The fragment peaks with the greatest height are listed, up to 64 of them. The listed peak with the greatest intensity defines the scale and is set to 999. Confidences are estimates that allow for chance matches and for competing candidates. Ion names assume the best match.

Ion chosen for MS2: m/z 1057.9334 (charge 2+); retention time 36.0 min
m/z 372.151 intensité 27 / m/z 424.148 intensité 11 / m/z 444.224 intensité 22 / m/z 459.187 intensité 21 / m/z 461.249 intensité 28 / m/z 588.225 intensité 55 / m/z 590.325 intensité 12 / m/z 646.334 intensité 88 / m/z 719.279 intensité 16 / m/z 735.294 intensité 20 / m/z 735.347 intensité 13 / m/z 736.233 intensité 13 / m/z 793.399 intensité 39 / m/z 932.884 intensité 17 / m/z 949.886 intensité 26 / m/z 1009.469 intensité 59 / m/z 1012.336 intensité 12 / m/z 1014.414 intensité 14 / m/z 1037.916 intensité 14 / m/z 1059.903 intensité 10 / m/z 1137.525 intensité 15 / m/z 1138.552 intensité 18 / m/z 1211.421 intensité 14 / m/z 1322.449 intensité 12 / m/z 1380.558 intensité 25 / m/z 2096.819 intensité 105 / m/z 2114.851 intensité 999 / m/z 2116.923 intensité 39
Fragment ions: 461.249 = y3; 646.334 = y5; 793.399 = y6; 1009.469 = y8; 1137.525 = y9; 1380.558 = y10; 949.886 = y14^2+; 1014.414 = y15^2+; 459.187 = b4; 588.225 = b5; 735.294 = b6; 1322.449 = b10; 444.224 = y3-17; 2114.851 = precursor; 372.151 = internal ENQ
Best candidate: SENQEFY[Phospho]QDTFGQQWK (0.99)
Modified residues: phosphorylation on Y7; Calculated mass: 2113.8419 Da; Intensity explained: 83%; Protein match: Heterogeneous nuclear ribonucleoprotein Q (SYNCRIP, O60506); Position in protein: 608-623; Measured neutral mass: 2113.852 Da; Stretches of unproven order: N3-Q4, D9-T10, G12-Q13, Q14-K16

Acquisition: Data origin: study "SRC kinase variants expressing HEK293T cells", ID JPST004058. organism=Homo sapiens. Experimental condition: strain: HEK293T; material: cell lysate; extract: TiO2 phosphopeptide enrichment. The proteins had been digested by trypsin.